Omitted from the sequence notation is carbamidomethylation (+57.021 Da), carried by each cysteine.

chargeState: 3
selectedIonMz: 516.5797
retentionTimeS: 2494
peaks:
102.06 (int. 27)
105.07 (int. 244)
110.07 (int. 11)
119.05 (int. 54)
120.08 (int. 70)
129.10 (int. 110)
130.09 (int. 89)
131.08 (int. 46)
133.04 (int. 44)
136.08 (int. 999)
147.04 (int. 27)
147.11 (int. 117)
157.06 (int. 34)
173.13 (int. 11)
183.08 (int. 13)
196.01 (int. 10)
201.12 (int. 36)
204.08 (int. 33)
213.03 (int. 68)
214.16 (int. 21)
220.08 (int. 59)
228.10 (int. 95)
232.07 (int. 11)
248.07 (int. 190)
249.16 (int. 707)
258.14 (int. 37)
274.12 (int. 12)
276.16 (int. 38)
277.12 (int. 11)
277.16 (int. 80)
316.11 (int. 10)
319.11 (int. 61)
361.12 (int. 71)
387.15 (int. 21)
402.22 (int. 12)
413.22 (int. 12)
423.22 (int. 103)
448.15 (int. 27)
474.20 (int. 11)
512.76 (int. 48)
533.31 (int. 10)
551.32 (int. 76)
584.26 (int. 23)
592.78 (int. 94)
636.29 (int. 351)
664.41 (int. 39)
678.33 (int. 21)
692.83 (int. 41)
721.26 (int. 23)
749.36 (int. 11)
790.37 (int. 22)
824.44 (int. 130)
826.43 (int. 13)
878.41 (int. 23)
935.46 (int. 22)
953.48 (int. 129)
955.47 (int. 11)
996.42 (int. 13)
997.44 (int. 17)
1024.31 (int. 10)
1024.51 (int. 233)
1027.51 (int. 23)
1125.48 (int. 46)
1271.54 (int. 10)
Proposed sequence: YISCAECLKFEK
Confidence in the match: 99%
Chemical formula: C68H106N16O21S2; Calculated mass: 1546.7160 Da; Mass error: +0.8 ppm; Protein: Integrin beta-2 (ITGB2, P05107); Location: 625-636; Taxon: Homo sapiens; Neutral mass: 1546.717 Da; Order not fixed by the main ion series: none
Fragment assignments:
mz,ion
102.06,immonium E
120.08,immonium F
129.10,y1-H2O+
130.09,y1-NH3+
133.04,immonium C(cam)
136.08,immonium Y
147.11,y1+
173.13,internal IS-CO
201.12,internal IS
204.08,internal CA-CO
220.08,internal SC-CO
232.07,internal CA
248.07,internal SC
249.16,a2+
258.14,y2-H2O+
274.12,internal CL
276.16,y2+
277.16,b2+
319.11,internal SCA
361.12,internal CAE
402.22,internal CLK
423.22,y3+
448.15,internal SCAE
474.20,internal AECL
512.76,y8++
533.31,y4-H2O+
551.32,y4+
584.26,y9-NH3++
592.78,y9++
636.29,y10++
664.41,y5+
692.83,y11++
824.44,y6+
935.46,y7-H2O+
953.48,y7+
1024.51,y8+

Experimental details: Organism(s): Homo sapiens. Conditions of this sample: extract: whole proteome; method: triplex SILAC (light/medium/heavy), basic reversed-phase fractionation, Q Exactive; silac mix: light DMSO, medium lenalidomide 1 uM, heavy lenalidomide 10 uM; fraction: 06. Enzyme: trypsin. The fragmentation method was HCD.